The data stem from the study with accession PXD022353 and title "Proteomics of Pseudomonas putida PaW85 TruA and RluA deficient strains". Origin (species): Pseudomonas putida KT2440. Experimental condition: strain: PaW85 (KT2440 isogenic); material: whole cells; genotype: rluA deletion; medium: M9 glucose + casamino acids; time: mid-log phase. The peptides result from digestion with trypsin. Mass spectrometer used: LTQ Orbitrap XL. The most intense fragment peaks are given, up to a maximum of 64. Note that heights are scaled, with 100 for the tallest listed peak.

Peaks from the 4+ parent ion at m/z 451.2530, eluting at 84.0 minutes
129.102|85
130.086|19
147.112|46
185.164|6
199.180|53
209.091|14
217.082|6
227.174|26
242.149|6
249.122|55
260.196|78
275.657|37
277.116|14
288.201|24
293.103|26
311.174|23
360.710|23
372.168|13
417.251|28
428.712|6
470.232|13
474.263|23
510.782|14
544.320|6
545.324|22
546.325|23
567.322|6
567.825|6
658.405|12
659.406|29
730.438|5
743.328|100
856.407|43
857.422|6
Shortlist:
#1 NKLGHAVILLGSEHEGK	high
Monoisotopic mass: 1800.9846 Da | Mass error: -1.0 ppm | Cleavages seen: 8 of 16 | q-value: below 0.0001 | Source protein: Alanine--tRNA ligase (alaS, Q88EI8) | Protein positions: 794-810 | Observed mass: 1800.983 Da | Stretches of unproven order: N1-H5, G11-E13, H14-G16
Peak annotations:
129.102 → y(1)-H2O
130.086 → y(1)-NH3
147.112 → y(1)
275.657 → b(5)^2+
311.174 → b(6)^2+
360.710 → b(7)^2+
372.168 → y(7)^2+
417.251 → b(8)^2+
428.712 → y(8)^2+
470.232 → y(4)
743.328 → y(7)
856.407 → y(8)